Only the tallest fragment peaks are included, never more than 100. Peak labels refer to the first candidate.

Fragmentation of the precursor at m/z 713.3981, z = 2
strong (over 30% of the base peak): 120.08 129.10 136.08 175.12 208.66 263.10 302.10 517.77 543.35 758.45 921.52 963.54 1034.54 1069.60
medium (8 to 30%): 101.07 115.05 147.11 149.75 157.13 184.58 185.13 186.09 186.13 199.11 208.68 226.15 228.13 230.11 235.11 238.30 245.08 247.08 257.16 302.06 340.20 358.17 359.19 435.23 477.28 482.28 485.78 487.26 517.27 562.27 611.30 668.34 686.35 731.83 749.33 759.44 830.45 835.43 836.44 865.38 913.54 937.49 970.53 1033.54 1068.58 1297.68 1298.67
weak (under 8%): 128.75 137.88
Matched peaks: 175.12 = y1 +R, 758.45 = y8, 921.52 = y9 +Y, 1068.58 = y10 +F, 1297.68 = y13 +GAT, 186.13 = b2 +KG, 257.16 = b3 +A, 668.34 = b6 +TFY, 340.20 = b4-H2O, 487.26 = b5-H2O, 228.13 = GVA internal, 230.11 = GAT internal, 120.08 = imm(F), 136.08 = imm(Y)
Top hit: KGATFYGVATALAR (confident)
Precursor error: +2.8 ppm
Explained intensity: 30%
Bonds covered: 7 of 13
Residues the ladder does not order: G7-A13

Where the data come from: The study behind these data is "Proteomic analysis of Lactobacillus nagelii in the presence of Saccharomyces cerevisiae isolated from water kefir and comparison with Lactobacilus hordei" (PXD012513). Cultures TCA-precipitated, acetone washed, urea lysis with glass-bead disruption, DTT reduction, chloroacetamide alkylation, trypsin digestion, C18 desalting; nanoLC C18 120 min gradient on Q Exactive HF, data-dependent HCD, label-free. Experimental condition: organism: Liquorilactobacillus hordei; strain: TMW 1.1822; material: whole culture cells; treatment: none (single culture); time: 10 hour; medium: water kefir medium. Protein digestion was performed with trypsin. Instrument: Q Exactive HF (fragmentation by HCD).